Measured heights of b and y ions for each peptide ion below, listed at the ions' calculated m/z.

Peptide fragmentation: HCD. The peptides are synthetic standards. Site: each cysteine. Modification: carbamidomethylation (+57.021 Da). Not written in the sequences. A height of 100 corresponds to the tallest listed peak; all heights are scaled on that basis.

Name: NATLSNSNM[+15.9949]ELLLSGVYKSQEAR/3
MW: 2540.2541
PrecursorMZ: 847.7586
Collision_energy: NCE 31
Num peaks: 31
175.119 32 y1
186.087 95 b2
246.156 32 y2
252.132 6 y4²⁺
287.135 73 b3
400.219 7 b4
441.227 6 y7²⁺
487.251 8 b5
503.257 18 y4
519.272 8 y9²⁺
562.788 15 y10²⁺
590.289 47 y5
619.330 18 y11²⁺
675.872 20 y12²⁺
718.384 21 y6
732.414 13 y13²⁺
796.936 15 y14²⁺
881.448 47 y7
927.475 26 y16²⁺
970.991 42 y17²⁺
980.516 13 y8
1028.012 39 y18²⁺
1037.537 51 y9
1071.528 100 y19²⁺
1124.569 85 y10
1128.070 42 y20²⁺
1178.594 23 y21²⁺
1237.654 59 y11
1350.738 44 y12
1463.822 13 y13
1592.864 11 y14

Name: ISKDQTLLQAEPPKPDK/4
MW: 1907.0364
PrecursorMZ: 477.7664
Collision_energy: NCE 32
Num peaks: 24
147.113 23 y1
201.123 11 b2
337.179 7 b6²⁺
337.182 7 y9³⁺
341.200 49 y6²⁺
359.193 26 y3
374.877 4 y10³⁺
393.721 3 b7²⁺
441.240 8 y8²⁺
505.269 14 y9²⁺
514.293 4 b9²⁺
561.811 15 y10²⁺
572.304 10 b5
584.340 16 y5
598.991 6 y16³⁺
614.333 9 b11²⁺
618.353 6 y11²⁺
673.352 33 b6
681.393 100 y6
786.436 21 b7
790.420 4 y14²⁺
810.436 10 y7
881.473 25 y8
1009.531 3 y9

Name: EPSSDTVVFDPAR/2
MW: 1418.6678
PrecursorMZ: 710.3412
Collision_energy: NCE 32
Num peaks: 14
175.119 8 y1
227.103 1 b2
343.209 100 y3
458.236 13 y4
605.304 38 y5
645.820 4 y12²⁺
704.373 72 y6
716.310 1 b7
803.441 30 y7
815.378 1 b8
904.489 30 y8
1019.516 18 y9
1106.548 8 y10
1193.580 15 y11

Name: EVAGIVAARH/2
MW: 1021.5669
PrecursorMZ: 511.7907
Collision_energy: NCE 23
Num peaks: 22
156.077 20 y1
229.118 26 b2
277.164 2 y5²⁺
300.155 9 b3
312.178 6 y2
333.706 2 y6²⁺
357.177 17 b4
362.217 10 y7²⁺
383.215 14 y3
397.735 55 y8²⁺
434.256 1 b9²⁺
447.269 7 y9²⁺
454.252 45 y4
470.261 24 b5
553.320 100 y5
569.329 7 b6
640.366 3 b7
666.405 11 y6
711.404 1 b8
723.426 32 y7
794.463 48 y8
867.505 14 b9

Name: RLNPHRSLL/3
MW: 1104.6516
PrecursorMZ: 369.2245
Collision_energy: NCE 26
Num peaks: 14
132.102 47 y1
245.186 5 y2
270.192 22 b2
309.677 5 b5²⁺
313.193 13 y5²⁺
361.719 64 y6²⁺
384.235 100 b3
387.728 19 b6²⁺
431.244 44 b7²⁺
481.288 15 b4
487.786 67 b8²⁺
488.319 59 y4
625.378 65 y5
722.431 22 y6

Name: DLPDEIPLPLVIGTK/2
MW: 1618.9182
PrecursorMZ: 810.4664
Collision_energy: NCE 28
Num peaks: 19
229.118 2 b2
248.160 1 y2
305.182 3 y3
326.171 1 b3
418.266 3 y4
441.198 1 b4
517.334 1 y5
570.241 14 b5
683.325 10 b6
696.411 24 y13²⁺
727.471 9 y7
840.555 2 y8
893.461 1 b8
937.608 100 y9
1050.692 9 y10
1179.735 3 y11
1202.667 1 b11
1294.762 3 y12
1391.814 4 y13

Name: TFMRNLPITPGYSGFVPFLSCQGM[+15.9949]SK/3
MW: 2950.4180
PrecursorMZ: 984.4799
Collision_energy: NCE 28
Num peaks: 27
234.145 4 y2
249.123 4 b2
430.726 4 b7²⁺
438.202 5 y4
536.265 3 b4
566.260 7 y5
585.768 35 y10²⁺
635.302 4 y11²⁺
696.361 5 b12²⁺
726.291 5 y6
763.392 33 b6
768.387 4 b14²⁺
813.323 22 y7
841.922 6 b15²⁺
862.395 10 y15²⁺
926.407 17 y8
939.432 6 y17²⁺
973.529 24 b8
1073.475 8 y9
1074.576 71 b9
1170.528 100 y10
1257.619 4 b22²⁺
1269.597 8 y11
1473.687 4 y13
1535.767 6 b14
1682.836 4 b15
1781.904 7 b16

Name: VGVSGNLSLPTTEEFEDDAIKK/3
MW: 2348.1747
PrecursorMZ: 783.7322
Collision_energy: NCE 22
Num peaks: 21
147.113 12 y1
157.097 13 b2
256.166 31 b3
275.208 6 y2
343.198 21 b4
400.219 13 b5
483.251 10 y8²⁺
627.346 18 b7
689.383 9 y6
713.341 17 y12²⁺
761.867 54 y13²⁺
818.409 36 y14²⁺
818.425 36 y7
861.925 81 y15²⁺
918.467 32 y16²⁺
975.489 37 y17²⁺
1004.000 40 y18²⁺
1047.516 100 y19²⁺
1094.536 12 y9
1125.560 27 y21²⁺
1522.727 9 y13